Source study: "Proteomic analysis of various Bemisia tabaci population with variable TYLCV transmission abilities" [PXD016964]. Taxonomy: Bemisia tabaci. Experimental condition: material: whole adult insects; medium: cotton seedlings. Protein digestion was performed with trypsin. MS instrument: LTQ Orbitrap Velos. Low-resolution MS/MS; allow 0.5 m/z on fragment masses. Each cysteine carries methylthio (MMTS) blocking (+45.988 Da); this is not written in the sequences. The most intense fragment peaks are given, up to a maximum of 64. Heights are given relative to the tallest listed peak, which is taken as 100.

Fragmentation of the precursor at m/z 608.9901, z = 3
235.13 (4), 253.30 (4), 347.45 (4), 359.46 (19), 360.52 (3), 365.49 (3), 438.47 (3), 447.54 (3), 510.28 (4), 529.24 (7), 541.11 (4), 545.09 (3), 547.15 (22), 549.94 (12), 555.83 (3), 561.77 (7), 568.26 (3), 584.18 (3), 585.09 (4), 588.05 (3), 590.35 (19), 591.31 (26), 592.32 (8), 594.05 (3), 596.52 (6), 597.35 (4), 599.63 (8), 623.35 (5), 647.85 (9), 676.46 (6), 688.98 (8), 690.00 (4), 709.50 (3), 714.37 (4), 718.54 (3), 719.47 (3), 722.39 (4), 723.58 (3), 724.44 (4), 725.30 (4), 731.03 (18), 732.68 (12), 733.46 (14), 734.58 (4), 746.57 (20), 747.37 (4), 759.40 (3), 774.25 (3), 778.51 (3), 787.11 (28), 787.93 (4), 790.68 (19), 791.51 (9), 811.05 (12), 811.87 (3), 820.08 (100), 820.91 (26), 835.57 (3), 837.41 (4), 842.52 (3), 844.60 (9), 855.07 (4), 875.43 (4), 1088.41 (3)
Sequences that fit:
- HNIPVENALDVIKEPH (very high, 98%)
Modifications: none; Elemental formula: C81H129N23O25; Calculated mass: 1823.9530 Da; Mass error: -2.5 ppm; Matched intensity: 13%; Cleavages seen: 7 of 15; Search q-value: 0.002; Precursor neutral mass: 1823.948 Da
Annotation: {"510.28": "y4", "623.35": "y5", "837.41": "y7", "731.03": "y13++", "844.60": "y15++", "875.43": "b8", "787.11": "b14++"}